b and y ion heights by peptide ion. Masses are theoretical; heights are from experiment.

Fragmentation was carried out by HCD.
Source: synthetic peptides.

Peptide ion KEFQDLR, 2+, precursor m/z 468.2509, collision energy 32
[175.119,130] y1
[258.145,50] b2
[288.203,999] y2
[403.230,70] y3
[405.213,30] b3
[531.289,120] y4
[648.299,150] b5
[678.357,729] y5
[807.400,779] y6

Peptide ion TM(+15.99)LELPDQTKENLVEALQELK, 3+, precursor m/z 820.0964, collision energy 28
[147.113,30] y1
[249.090,549] b2
[260.197,60] y2
[362.174,200] b3
[389.239,40] y3
[491.217,300] b4
[517.298,60] y4
[587.295,20] b10 2+
[604.301,160] b5
[630.382,50] y5
[701.419,90] y6
[707.401,20] y12 2+
[708.837,30] b12 2+
[757.925,20] y13 2+
[765.379,40] b13 2+
[814.914,20] b14 2+
[821.954,50] y14 2+
[830.462,190] y7
[879.468,40] y15 2+
[927.994,999] y16 2+
[929.530,290] y8
[984.536,380] y17 2+
[1042.614,40] y9
[1049.057,240] y18 2+
[1105.599,549] y19 2+
[1156.657,50] y10
[1285.700,60] y11
[1413.795,20] y12
[1514.842,10] y13

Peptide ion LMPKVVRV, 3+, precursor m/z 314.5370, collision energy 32
[245.132,20] b2
[274.187,170] y2
[300.713,80] y5 2+
[349.240,270] y6 2+
[373.256,649] y3
[414.760,20] y7 2+
[472.324,999] y4
[600.419,869] y5
[697.472,260] y6

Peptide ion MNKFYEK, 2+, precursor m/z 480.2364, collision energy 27
[147.113,440] y1
[246.091,350] b2
[276.155,140] y2
[357.695,90] y5 2+
[374.186,90] b3
[414.716,659] y6 2+
[439.219,330] y3
[521.254,150] b4
[586.287,799] y4
[684.317,90] b5
[714.382,939] y5
[813.360,190] b6
[828.425,999] y6

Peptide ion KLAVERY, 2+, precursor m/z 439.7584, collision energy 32
[182.081,10] y1
[242.186,40] b2
[313.223,10] b3
[338.182,60] y2
[467.225,60] y3
[566.293,150] y4
[637.330,999] y5
[750.414,729] y6

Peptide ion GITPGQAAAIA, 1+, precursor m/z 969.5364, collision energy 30
[171.113,83] b2
[203.139,24] y2
[272.160,131] b3
[369.213,24] b4
[554.293,107] b6
[625.330,262] b7
[696.367,297] b8
[698.383,999] y8
[767.405,654] b9
[799.431,155] y9
[880.489,274] b10

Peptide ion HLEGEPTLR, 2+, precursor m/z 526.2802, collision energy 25
[175.119,40] y1
[251.150,649] b2
[380.193,80] b3
[457.751,10] y8 2+
[486.303,160] y4
[566.257,110] b5
[672.367,240] y6
[801.410,999] y7
[877.441,30] b8
[914.494,440] y8